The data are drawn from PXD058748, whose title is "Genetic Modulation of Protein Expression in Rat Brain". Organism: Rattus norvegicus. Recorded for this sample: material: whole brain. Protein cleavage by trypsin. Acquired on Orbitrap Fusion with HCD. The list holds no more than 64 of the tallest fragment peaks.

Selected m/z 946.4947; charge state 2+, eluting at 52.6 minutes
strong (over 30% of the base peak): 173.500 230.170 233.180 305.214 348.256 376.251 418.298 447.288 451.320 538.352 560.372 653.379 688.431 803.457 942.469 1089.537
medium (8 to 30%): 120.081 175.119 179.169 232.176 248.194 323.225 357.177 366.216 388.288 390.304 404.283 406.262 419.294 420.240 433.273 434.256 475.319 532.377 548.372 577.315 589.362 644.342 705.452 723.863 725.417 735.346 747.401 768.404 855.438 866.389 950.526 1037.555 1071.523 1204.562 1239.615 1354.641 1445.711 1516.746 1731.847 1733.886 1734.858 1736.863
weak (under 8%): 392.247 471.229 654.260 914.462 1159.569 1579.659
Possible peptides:
- [+304.2071]-AALQDFSSDDSK[+304.2071] (almost certain, 99%)
Mods: a TMTpro tag on the N-terminus and a TMTpro tag on K12
Chemical formula: C69[13C]14H132N16[15N]4O29
Calculated monoisotopic mass: 1890.9820 Da
Precursor error: -3.8 ppm
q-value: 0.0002
Source protein: Arf-GAP with coiled-coil, ANK repeat and PH domain-containing protein (Acap2, A0ABK0L432)
Protein positions: 249-260
Taxon: Rattus norvegicus
Labelled peaks: 451.320 = y1, 538.352 = y2, 653.379 = y3, 768.404 = y4, 855.438 = y5, 942.469 = y6, 1089.537 = y7, 1204.562 = y8, 1445.711 = y10, 1516.746 = y11, 376.251 = b1, 447.288 = b2, 560.372 = b3, 688.431 = b4, 803.457 = b5, 950.526 = b6, 1037.555 = b7, 1239.615 = b9, 1354.641 = b10, 1071.523 = y7-H2O, 348.256 = a1, 419.294 = a2, 532.377 = a3, 357.177 = internal LQD, 120.081 = imm. F, 305.214 = cleaved tag